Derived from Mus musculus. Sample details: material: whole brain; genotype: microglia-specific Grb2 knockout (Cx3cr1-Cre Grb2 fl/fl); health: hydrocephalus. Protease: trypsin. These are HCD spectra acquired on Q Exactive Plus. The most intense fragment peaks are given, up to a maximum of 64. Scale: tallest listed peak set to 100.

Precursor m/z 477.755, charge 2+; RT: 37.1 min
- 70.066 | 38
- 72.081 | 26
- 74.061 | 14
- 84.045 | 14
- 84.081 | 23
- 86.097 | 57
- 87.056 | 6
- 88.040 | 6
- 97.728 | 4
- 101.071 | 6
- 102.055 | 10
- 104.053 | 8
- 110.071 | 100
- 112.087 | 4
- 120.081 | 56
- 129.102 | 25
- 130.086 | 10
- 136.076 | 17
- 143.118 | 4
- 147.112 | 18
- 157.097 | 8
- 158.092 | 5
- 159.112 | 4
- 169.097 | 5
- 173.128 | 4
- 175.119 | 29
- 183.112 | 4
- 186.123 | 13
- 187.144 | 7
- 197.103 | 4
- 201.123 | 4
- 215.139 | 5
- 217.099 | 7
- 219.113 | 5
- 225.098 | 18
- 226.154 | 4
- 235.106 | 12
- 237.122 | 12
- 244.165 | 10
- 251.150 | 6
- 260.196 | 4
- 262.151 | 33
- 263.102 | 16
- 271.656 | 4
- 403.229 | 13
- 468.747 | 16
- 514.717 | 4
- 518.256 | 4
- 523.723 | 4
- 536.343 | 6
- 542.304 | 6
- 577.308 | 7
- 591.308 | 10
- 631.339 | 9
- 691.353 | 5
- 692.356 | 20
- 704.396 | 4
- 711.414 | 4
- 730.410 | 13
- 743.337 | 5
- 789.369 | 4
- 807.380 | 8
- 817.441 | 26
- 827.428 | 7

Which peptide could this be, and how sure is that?
HSVLDVER
Match probability: 0.99

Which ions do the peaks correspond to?
72.081  imm(V)
84.045  imm(E-H2O)
86.097  imm(L/I)
88.040  imm(D)
102.055  imm(E)
110.071  imm(H)
112.087  imm(R-NH3)
158.092  y1-NH3
175.119  y1
197.103  a2
225.098  b2
403.229  y3
468.747  parent-H2O++
518.256  y4
631.339  y5
730.410  y6
817.441  y7

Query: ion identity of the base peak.
The ion at m/z 110.071 is imm(H), corresponding to the immonium ion of histidine.